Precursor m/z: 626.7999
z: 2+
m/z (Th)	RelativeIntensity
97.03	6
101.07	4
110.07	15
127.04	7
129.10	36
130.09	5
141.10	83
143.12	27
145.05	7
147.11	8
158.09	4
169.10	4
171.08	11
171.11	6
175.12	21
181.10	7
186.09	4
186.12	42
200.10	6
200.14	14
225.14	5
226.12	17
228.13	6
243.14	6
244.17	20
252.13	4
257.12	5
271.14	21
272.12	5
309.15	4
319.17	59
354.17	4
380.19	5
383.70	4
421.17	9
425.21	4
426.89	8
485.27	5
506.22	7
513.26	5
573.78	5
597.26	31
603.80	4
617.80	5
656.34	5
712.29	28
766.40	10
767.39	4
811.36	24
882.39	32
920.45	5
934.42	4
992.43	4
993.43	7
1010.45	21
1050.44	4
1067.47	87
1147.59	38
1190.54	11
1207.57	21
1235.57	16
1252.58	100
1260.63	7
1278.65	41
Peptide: (cam)-KGQAVDYDGSR
Reliability: medium, 75%
Not ruled out: K(cam)GQAVDYDGSR (very low, 15%)
Protein: Protein disulfide-isomerase A4 (Pdia4, P08003); Taxon: Mus musculus; Measured neutral mass: 1251.585 Da
Assigned peaks for the first candidate:
ion	m/z
imm. Q	101.07
AV-CO internal	143.12
y1-NH3	158.09
AV internal	171.11
y1	175.12
GQ internal	186.09
b1	186.12
QA internal	200.10
b2-H2O	225.14
b2-NH3	226.12
b2	243.14
GQA internal	257.12
y3	319.17
b3-NH3	354.17
b4-NH3	425.21
y5	597.26
precursor-H2O^2	617.80
b6	656.34
y6	712.29
y7	811.36
y8	882.39
y9-NH3	993.43
y9	1010.45
y10-NH3	1050.44
y10	1067.47

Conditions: The sample derives from Mus musculus. Sample details: strain: NOD; material: pancreatic islets. Digested with trypsin. Measurements were performed with timsTOF as the instrument. These are deconvoluted peaks, so an ion of higher charge, the precursor included, can appear at its 1+ m/z.